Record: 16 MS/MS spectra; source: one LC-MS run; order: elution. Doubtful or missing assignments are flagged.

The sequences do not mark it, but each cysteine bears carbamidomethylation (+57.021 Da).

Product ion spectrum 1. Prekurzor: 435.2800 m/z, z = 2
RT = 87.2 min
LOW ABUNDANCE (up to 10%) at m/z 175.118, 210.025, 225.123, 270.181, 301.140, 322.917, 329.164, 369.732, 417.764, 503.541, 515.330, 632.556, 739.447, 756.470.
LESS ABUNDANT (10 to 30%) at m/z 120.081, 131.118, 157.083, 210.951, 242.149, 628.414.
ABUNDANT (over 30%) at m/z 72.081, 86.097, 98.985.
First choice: LQLNLIR (confidence 0.90)
Monoisotopic mass: 868.5494 Da
Error: -4.6 ppm
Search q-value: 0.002
Protein: Histidine ammonia-lyase (haly-1, Q20502)
Residues: 202-208
Peak assignments: 86.097 immonium L/I; 628.414 y(5); 242.149 b(2); 225.123 b(2)-NH3; 175.118 y(1); 515.330 y(4); 756.470 y(6); 739.447 y(6)-NH3

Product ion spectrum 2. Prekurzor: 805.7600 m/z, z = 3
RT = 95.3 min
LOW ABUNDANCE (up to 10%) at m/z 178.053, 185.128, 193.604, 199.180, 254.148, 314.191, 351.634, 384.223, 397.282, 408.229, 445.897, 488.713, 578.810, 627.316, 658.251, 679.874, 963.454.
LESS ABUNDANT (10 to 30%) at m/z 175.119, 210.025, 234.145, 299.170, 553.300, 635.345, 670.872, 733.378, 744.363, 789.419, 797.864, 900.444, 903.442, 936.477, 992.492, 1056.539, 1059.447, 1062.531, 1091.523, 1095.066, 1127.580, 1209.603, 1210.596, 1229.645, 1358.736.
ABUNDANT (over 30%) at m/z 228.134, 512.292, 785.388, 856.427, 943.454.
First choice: not identified

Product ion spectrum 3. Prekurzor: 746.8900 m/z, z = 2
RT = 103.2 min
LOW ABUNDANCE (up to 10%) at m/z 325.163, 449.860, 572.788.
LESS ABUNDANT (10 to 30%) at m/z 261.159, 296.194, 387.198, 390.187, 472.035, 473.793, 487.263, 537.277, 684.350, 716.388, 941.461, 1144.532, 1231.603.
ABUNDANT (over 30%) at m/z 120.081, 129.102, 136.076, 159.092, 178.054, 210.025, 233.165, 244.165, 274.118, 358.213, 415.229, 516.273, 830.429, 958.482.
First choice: LFSWQNSLTGNPK at M+1 (confidence 0.90)
Monoisotopic mass: 1490.7518 Da
Peak assignments: 120.081 immonium F; 233.165 a(2); 129.102 y(1)-H2O; 244.165 y(2); 958.482 y(9); 830.429 y(8); 516.273 y(5); 358.213 y(3); 274.118 SW internal; 415.229 y(4); 159.092 immonium W; 261.159 b(2); 941.461 y(9)-NH3; 1231.603 y(11); 716.388 y(7); 572.788 y(10)++

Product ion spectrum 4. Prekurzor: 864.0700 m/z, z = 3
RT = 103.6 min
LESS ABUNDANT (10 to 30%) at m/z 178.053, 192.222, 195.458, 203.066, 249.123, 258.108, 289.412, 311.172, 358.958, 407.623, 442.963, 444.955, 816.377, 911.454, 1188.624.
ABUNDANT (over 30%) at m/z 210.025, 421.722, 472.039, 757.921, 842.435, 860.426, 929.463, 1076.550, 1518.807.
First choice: none found

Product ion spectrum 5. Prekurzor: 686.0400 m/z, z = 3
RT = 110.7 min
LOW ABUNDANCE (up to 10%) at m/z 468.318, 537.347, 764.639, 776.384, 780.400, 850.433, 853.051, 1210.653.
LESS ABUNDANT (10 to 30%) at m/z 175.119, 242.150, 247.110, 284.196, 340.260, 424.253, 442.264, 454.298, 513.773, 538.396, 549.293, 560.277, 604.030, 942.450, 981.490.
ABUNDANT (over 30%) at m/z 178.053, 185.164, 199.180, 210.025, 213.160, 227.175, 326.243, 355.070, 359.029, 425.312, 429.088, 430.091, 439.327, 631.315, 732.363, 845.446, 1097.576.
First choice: unknown

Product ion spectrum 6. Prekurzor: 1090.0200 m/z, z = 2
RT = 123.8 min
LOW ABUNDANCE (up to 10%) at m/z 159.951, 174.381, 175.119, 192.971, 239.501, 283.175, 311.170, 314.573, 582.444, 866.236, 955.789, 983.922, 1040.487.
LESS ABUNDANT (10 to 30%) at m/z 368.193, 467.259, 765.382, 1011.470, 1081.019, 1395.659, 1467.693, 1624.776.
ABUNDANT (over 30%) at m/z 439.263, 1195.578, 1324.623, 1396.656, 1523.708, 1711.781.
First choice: not identified

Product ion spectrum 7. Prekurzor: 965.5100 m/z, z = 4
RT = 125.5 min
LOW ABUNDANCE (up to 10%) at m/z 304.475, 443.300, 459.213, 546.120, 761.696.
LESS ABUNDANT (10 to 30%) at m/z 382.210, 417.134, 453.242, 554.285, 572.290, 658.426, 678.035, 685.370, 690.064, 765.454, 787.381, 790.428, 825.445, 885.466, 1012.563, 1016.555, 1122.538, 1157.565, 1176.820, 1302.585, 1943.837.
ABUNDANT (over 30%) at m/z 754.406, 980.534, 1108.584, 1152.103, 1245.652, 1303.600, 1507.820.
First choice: unknown

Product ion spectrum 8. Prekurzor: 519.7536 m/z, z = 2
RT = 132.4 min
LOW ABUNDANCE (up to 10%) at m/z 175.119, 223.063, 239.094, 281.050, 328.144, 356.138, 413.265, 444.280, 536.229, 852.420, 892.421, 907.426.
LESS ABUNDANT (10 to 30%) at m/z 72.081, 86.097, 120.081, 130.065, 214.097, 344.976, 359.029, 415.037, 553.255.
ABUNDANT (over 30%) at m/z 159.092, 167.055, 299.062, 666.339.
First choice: WWLCFAR (confidence 0.95)
Monoisotopic mass: 1037.4905 Da
Error: +2.0 ppm
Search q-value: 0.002
Protein: Probable actin-related protein 2/3 complex subunit 3 (arx-5, Q9XWV3)
Residues: 162-168
Peak assignments: 159.092 immonium W; 666.339 y(5); 86.097 immonium L/I; 553.255 y(4); 120.081 immonium F; 852.420 y(6); 175.119 y(1); 536.229 y(4)-NH3

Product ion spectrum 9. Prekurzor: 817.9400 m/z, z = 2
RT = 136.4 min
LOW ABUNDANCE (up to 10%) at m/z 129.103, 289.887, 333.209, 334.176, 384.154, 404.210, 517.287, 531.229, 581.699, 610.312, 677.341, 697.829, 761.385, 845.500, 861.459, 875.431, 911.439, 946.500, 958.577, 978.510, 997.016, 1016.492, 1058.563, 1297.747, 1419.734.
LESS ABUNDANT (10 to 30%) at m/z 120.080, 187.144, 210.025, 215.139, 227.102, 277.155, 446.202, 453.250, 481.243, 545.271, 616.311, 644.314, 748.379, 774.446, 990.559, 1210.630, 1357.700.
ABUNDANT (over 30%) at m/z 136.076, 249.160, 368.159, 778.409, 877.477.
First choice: unknown

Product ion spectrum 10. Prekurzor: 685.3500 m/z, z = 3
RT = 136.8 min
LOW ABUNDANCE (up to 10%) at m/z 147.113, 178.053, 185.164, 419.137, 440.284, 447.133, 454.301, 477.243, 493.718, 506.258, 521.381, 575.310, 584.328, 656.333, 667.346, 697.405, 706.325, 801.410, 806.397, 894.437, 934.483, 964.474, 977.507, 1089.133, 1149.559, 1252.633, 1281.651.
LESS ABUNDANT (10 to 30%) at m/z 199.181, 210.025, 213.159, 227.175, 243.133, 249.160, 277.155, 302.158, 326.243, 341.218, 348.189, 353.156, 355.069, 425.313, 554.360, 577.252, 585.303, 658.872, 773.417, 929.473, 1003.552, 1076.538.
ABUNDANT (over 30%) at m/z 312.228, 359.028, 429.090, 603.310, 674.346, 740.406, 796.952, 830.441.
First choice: no reliable match

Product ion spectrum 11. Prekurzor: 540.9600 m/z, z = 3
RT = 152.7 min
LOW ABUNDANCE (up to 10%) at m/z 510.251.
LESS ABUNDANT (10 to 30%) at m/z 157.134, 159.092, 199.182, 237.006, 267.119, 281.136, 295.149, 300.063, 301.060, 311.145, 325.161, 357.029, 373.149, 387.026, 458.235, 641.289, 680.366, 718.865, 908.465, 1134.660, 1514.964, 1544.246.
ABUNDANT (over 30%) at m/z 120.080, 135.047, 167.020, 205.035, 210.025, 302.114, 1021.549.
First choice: not identified

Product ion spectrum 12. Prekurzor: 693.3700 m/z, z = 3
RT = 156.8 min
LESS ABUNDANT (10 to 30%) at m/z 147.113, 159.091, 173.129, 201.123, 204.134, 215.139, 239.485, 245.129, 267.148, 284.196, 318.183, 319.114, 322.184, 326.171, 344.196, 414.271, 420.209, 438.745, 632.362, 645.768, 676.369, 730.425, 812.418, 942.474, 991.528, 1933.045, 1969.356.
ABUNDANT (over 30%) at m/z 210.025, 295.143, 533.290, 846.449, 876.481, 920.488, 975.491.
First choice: none found

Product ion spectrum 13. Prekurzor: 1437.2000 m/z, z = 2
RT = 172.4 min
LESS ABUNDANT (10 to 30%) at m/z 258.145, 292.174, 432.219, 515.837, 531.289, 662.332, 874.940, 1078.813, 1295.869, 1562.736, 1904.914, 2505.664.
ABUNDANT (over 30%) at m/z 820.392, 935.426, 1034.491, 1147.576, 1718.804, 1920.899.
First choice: SVAYNTGFLTTGVDNWLVDGTMVQER (confidence 0.90)
Monoisotopic mass: 2872.3702 Da
Error: +5.3 ppm
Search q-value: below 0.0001
Protein: Up-regulated in Daf-2 domain-containing protein (pud-1.2, G5EET8)
Residues: 59-84
Peak assignments: 820.392 y(7); 935.426 y(8); 1034.491 y(9); 1147.576 y(10); 1718.804 y(15); 1920.899 y(17); 432.219 y(3); 1562.736 y(13); 531.289 y(4); 258.145 b(3); 662.332 y(5)

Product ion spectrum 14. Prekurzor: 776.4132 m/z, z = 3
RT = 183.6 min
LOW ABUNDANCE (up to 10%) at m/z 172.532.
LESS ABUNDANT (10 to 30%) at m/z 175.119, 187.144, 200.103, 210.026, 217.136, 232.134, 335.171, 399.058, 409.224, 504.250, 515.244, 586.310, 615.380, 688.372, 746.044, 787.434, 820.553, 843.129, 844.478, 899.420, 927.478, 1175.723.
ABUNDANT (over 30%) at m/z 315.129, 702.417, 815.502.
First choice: DAQVTPIWEGTTNVLSLDVLR (confidence 0.90)
Monoisotopic mass: 2326.2169 Da
Error: +0.4 ppm
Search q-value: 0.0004
Protein: Acyl-CoA dehydrogenase family member 11 (acdh-11, Q9XWZ2)
Residues: 456-476
Peak assignments: 815.502 y(7); 315.129 b(3); 702.417 y(6); 200.103 AQ internal; 615.380 y(5); 515.244 b(5); 175.119 y(1)

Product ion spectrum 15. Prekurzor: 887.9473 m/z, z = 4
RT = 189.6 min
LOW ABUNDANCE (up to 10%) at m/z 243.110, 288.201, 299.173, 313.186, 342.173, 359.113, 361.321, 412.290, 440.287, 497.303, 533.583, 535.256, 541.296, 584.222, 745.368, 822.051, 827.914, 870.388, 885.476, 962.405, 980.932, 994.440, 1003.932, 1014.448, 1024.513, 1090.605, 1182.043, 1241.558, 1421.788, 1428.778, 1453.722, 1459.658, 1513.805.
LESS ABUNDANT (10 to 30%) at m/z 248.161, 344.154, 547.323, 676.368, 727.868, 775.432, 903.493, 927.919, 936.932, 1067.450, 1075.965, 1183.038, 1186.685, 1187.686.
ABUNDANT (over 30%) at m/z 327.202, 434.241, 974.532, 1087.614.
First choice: LVNLGCATGHPSFVMSNSFTNQVLAQVELWTK (confidence 0.90)
Monoisotopic mass: 3547.7592 Da
Error: +0.3 ppm
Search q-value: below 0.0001
Protein: Adenosylhomocysteinase (ahcy-1, P27604)
Residues: 346-377
Peak assignments: 1087.614 y(9); 974.532 y(8); 327.202 b(3); 434.241 y(3); 1187.686 y(10) isotope; 676.368 y(5); 775.432 y(6); 903.493 y(7); 1186.685 y(10); 547.323 y(4); 248.161 y(2); 927.919 b(18)-H2O++; 344.154 TNQ internal; 936.932 b(18)++; 243.110 NQ internal; 440.287 b(4); 1182.043 b(22)++; 1428.778 y(12); 313.186 LAQ internal; 1453.722 b(14); 885.476 y(7)-H2O; 412.290 a(4); 497.303 b(5); 299.173 AQV internal

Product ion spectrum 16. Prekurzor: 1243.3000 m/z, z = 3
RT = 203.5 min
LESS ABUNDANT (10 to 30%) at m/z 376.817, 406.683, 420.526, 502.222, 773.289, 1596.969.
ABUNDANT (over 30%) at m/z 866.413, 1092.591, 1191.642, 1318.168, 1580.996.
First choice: GVPIFDTIEGPRNDVFYNAFGNIVLICGFGNIAK (confidence 0.60)
Peak assignments: 1191.642 y(11); 866.413 y(8); 1092.591 y(10)

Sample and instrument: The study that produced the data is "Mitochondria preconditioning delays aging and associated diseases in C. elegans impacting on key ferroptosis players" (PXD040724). The sample analysed here came from Caenorhabditis elegans. Sample details: material: whole worms; extract: tryptic digest of worm lysate. Digestion protease: trypsin. The data come from Q Exactive.